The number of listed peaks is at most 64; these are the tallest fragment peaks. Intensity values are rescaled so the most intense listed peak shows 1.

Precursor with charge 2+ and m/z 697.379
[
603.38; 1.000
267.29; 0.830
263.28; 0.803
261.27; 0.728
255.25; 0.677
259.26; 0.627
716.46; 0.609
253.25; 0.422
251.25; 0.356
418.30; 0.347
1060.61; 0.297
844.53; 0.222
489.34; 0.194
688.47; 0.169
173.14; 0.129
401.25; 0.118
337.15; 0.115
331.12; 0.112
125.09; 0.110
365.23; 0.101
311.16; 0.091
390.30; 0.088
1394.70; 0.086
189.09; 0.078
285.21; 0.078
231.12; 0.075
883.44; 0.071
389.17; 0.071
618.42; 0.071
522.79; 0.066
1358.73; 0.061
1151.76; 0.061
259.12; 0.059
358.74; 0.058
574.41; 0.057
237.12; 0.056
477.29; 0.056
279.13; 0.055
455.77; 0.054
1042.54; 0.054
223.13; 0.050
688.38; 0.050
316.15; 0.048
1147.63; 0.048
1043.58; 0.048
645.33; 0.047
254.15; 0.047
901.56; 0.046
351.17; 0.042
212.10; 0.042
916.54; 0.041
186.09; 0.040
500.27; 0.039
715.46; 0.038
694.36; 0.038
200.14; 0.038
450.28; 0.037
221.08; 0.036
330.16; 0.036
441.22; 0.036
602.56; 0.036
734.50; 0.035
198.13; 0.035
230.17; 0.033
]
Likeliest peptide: [TMTpro]-IANLQTDLSD
Confidence in the match: 99%
Could also be: -
Modifications: a TMTpro tag on the N-terminus | Chemical formula: C53[13C]7H101N13[15N]2O22 | Calculated mass: 1392.7421 Da | Matched intensity: 30% | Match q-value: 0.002
Ions assigned: y2 221.08 | y3-H2O 316.15 | a1 390.30 | b1 418.30 | b2 489.34 | b3 603.38 | parent-H2O²⁺ 688.38 | a4 688.47 | b4 716.46 | b5 844.53 | b7-NH3 1043.58 | b7 1060.61

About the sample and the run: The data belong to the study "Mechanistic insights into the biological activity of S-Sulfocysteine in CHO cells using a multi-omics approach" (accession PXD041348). Biological source: Cricetulus griseus. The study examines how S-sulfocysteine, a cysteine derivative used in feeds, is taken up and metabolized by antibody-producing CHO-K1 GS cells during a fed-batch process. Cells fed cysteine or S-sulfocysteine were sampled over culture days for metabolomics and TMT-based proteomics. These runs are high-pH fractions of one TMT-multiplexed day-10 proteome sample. enzyme=trypsin. The instrument used was timsTOF Pro.